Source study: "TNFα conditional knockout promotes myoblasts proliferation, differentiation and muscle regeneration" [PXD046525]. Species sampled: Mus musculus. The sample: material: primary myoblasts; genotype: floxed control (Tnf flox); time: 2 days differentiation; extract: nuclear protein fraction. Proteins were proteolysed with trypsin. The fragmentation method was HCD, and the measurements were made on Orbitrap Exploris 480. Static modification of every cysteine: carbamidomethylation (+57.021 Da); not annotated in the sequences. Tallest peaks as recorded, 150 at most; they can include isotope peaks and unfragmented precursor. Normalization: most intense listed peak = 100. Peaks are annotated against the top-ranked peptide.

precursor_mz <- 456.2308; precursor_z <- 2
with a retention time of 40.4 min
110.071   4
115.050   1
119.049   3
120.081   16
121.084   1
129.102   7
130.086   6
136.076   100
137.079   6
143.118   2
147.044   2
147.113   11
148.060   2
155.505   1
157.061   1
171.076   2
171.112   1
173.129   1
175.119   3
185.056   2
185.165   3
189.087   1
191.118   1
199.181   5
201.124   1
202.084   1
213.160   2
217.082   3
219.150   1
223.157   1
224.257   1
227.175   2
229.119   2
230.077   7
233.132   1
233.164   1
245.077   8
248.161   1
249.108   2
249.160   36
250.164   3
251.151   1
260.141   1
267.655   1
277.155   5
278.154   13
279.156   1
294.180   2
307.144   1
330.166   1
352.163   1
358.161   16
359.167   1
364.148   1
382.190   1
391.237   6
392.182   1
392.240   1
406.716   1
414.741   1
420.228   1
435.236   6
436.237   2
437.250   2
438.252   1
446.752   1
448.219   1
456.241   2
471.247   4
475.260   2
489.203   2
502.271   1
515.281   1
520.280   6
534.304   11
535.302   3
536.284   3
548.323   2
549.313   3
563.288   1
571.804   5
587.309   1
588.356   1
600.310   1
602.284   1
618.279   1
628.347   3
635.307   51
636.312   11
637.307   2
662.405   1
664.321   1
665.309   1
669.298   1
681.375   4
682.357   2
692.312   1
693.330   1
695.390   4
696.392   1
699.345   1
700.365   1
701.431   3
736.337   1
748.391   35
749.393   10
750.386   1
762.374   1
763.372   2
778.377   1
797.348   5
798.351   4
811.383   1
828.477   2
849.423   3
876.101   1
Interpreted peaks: immonium Y at 136.08, y5 at 635.31, a2 at 249.16, y6 at 748.39, internal LDE at 358.16, y2 at 278.15, y1 at 147.11, y5 13C at 636.31, y6 13C at 749.39, internal DE at 245.08, y1-H2O at 129.10, y4 at 520.28, immonium Y 13C at 137.08, y3 at 391.24, y1-NH3 at 130.09, b2 at 277.16, internal LDEL at 471.25, internal DE-CO at 217.08, a2 13C at 250.16, internal LD at 229.12, internal DELM at 489.20, internal LDE 13C at 359.17, y2 13C at 279.16, y4-H2O at 502.27, y5-NH3 at 618.28, b3 at 392.18, y3 13C at 392.24, y2-H2O at 260.14, internal LD-CO at 201.12
Plausible peptides:
* YLDELMK (secure)
Modifications: none
Precursor error: +0.0 ppm
Matched intensity: 65%
Bond coverage: 6 of 6
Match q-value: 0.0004
From protein: Ras GTPase-activating-like protein IQGAP1 (Iqgap1, Q9JKF1)
Organism: Mus musculus
Order not shown by the fragments: none